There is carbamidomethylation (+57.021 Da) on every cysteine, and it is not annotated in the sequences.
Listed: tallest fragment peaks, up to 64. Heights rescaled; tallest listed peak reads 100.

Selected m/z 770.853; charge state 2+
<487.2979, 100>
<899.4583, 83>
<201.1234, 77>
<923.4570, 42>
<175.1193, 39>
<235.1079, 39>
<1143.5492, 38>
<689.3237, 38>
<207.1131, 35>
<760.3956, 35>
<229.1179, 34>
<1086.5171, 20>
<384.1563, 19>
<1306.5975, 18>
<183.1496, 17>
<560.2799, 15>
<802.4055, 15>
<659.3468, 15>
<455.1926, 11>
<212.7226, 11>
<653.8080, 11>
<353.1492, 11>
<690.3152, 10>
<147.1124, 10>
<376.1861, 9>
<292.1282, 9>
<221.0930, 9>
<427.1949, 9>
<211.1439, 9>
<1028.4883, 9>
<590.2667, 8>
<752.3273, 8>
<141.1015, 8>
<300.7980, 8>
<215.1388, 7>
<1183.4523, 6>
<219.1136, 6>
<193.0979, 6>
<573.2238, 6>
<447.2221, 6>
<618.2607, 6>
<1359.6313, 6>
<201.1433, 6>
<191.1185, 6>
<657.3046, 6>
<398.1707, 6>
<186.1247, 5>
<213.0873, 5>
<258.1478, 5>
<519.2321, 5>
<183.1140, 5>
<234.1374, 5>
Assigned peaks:
175.1193 y1
193.0979 internal-YG-CO
207.1131 a2
213.0873 internal-DP
221.0930 internal-YG
235.1079 b2
292.1282 internal-AYG
384.1563 internal-YGY
398.1707 b3
427.1949 a4
455.1926 b4
487.2979 y4
618.2607 b5
653.8080 y11(2+)
659.3468 y6
689.3237 y12(2+)
760.3956 y7
923.4570 y8
1086.5171 y9
1143.5492 y10
1306.5975 y11
1359.6313 y12-H2O
Candidates, best first: {"YAYGYYTGDPSKR": "90%"}
PTMs: none
Molecular formula: C71H97N17O22
Theoretical neutral mass: 1539.6994 Da
Cleavages seen: 9 of 12
Neutral mass: 1539.691 Da
Cleavage: one end was not made by the enzyme
Order not fixed by the main ion series: G8-D9, P10-K12

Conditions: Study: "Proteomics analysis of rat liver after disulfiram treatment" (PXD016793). Species sampled: Rattus norvegicus. The proteins were cleaved with trypsin. The peptide ions were fragmented by HCD; the mass spectrometer was Q Exactive.